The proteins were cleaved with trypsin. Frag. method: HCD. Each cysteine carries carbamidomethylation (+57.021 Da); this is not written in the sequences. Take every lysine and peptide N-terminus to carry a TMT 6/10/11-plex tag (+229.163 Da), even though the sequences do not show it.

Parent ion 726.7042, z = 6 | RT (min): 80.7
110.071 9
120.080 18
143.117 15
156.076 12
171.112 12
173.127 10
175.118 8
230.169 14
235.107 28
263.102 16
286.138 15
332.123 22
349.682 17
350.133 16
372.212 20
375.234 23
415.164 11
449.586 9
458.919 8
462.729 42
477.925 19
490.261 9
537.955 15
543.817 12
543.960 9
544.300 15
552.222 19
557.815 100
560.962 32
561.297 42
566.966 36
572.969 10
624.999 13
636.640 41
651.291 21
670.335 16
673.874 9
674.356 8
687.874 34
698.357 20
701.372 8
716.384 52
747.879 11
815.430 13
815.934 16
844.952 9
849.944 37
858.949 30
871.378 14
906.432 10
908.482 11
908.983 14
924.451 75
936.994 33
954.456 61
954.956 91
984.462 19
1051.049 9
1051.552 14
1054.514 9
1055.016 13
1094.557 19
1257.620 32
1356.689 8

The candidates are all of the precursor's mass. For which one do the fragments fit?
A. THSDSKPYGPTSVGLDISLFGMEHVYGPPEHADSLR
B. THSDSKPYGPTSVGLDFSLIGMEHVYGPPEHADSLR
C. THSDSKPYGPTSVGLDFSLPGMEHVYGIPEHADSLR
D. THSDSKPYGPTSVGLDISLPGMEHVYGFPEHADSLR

Selected: C, THSDSKPYGPTSVGLDFSLPGMEHVYGIPEHADSLR. Matched b and y ions by option: 24 for A, 27 for B, 29 for C and 24 for D.

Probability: 99%
Fragment annotation: y1 at 175.118, y3 at 375.234, y4 at 490.261, y5 at 561.297, y6 at 698.357, y6^2 at 349.682, y8 at 924.451, y8^2 at 462.729, y10 at 1094.557, y11 at 1257.620, y12 at 1356.689, y17^2 at 954.456, y17^3 at 636.640, y19^2 at 1054.514, b4 at 670.335, b6^2 at 557.815, b6^3 at 372.212, b8^2 at 687.874, b8^3 at 458.919, b9^2 at 716.384, b9^3 at 477.925, b11^2 at 815.430, b11^3 at 543.960, b12^2 at 858.949, b12^3 at 572.969, b13^2 at 908.482, b14^2 at 936.994, b14^3 at 624.999, b16^2 at 1051.049, b12-H2O^2 at 849.944, int(GL-CO) at 143.117, int(GL) at 171.112, int(FS) at 235.107, int(DF) at 263.102, int(PTS) at 286.138, int(DFS-H2O) at 332.123, int(DFS) at 350.133, int(PGME) at 415.164, int(PGMEH) at 552.222, int(PGMEHV) at 651.291, Imm-H at 110.071, Imm-F at 120.080, intact tag at 230.169, b11^2 iso1 at 815.934, b13^2 iso1 at 908.983, y17^2 iso1 at 954.956, b16^2 iso1 at 1051.552, y19^2 iso1 at 1055.016